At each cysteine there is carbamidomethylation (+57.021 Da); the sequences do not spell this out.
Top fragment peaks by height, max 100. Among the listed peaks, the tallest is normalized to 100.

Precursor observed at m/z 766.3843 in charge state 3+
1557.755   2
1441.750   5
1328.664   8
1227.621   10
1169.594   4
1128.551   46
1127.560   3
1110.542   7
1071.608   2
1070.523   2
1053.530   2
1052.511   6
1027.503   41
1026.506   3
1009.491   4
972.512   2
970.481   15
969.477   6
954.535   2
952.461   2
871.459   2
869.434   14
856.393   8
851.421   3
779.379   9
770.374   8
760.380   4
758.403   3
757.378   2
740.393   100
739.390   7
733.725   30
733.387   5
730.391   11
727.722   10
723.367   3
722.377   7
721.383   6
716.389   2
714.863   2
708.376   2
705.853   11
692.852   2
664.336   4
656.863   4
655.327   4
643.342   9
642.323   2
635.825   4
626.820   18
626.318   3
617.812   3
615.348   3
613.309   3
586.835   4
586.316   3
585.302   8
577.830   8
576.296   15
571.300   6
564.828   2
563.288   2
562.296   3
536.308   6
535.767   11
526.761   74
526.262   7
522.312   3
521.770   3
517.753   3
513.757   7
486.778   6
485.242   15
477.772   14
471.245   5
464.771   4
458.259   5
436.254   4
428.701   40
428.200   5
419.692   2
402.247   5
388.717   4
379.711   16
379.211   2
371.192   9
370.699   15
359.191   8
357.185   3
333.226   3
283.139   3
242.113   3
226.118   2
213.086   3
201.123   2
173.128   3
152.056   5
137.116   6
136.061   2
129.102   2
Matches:
#1 R(+10)R(+10)S(ph)IQDLTVTGTEPGQVSSR(+10), 99%
Chemical formula: C71[13C]18H156N19[15N]12O36P
Matched intensity: 80%
From protein: Mitogen-activated protein kinase kinase kinase 7 (MAP3K7, O43318)
Protein positions: 437-456
Peak assignments: y3 = 359.191, y4 = 458.259, y5 = 586.316, y6 = 643.342, y7 = 740.393, y7^2+ = 370.699, y8 = 869.434, y9 = 970.481, y10 = 1027.503, y11 = 1128.551, y12 = 1227.621, y13 = 1328.664, y14 = 1441.750, y14^2+ = 721.383, b2 = 333.226, b4 = 613.309, b6 = 856.393, b6^2+ = 428.701, b7 = 969.477, b7^2+ = 485.242, b8 = 1070.523, b8^2+ = 535.767, b9 = 1169.594, b9^2+ = 585.302, b10^2+ = 635.825, b11^2+ = 664.336, b12^2+ = 714.863, b13 = 1557.755, b13^2+ = 779.379, y6-NH3 = 626.318, y7-H2O = 722.377, y8-H2O = 851.421, y10-H2O = 1009.491, y11-H2O = 1110.542, b3-H3PO4 = 402.247, b6-H3PO4^2+ = 379.711, b6-H2O^2+ = 419.692, b7-H3PO4^2+ = 436.254, b8-H2O = 1052.511, b8-H3PO4^2+ = 486.778, b8-H2O^2+ = 526.761, b9-H3PO4 = 1071.608, b9-H3PO4^2+ = 536.308, b9-H2O^2+ = 576.296, b10-H3PO4^2+ = 586.835, b10-H2O^2+ = 626.820, b11-H3PO4^2+ = 615.348, b11-H2O^2+ = 655.327, b12-H2O^2+ = 705.853, b13-H3PO4^2+ = 730.391, b13-H2O^2+ = 770.374, b16-H3PO4^2+ = 871.459, precursor-H3PO4^3+ = 733.725, precursor-H2O^3+ = 760.380, TV-CO internal = 173.128, TV internal = 201.123, PGQ internal = 283.139, b8-H2O isotope = 1053.530

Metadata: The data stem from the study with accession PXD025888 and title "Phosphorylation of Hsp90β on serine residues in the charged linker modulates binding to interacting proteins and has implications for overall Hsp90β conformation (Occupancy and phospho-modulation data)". organism=Homo sapiens. Acquisition was done on Orbitrap Fusion.